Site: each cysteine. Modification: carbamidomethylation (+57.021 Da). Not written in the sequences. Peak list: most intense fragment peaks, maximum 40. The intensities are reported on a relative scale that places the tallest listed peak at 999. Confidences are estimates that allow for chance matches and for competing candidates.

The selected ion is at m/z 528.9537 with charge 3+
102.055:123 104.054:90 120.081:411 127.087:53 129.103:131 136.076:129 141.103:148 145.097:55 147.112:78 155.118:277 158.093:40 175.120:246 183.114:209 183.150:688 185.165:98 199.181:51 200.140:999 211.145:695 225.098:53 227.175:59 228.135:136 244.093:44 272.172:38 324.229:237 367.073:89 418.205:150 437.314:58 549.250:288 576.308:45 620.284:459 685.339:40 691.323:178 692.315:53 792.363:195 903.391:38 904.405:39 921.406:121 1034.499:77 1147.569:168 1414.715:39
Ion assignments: {"imm. E": 102.055, "imm. M": 104.054, "y(1)-NH3": 158.093, "y(1)": 175.120, "int(IP-CO)": 183.150, "int(II-CO)": 199.181, "a(2)": 200.140, "int(IP)": 211.145, "int(II)": 227.175, "b(2)": 228.135, "int(NE)": 244.093, "int(IPI)": 324.229, "y(3)": 418.205, "int(IPII)": 437.314, "y(4)": 549.250, "y(5)": 620.284, "y(6)": 691.323, "y(7)": 792.363, "y(8)-H2O": 903.391, "y(8)": 921.406, "y(9)": 1034.499, "y(10)": 1147.569}
Best candidate: NIPIILETAAMNER, confident, 99%
Modifications: none
Matched intensity: 72%
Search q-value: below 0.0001
Stretches of unproven order: N1-I2, P3-I4, N12-E13

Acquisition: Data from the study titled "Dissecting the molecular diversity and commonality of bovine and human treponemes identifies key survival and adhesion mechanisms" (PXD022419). Experimental condition: material: cell pellet. Digestion enzyme: trypsin. For these measurements the instrument was Q Exactive.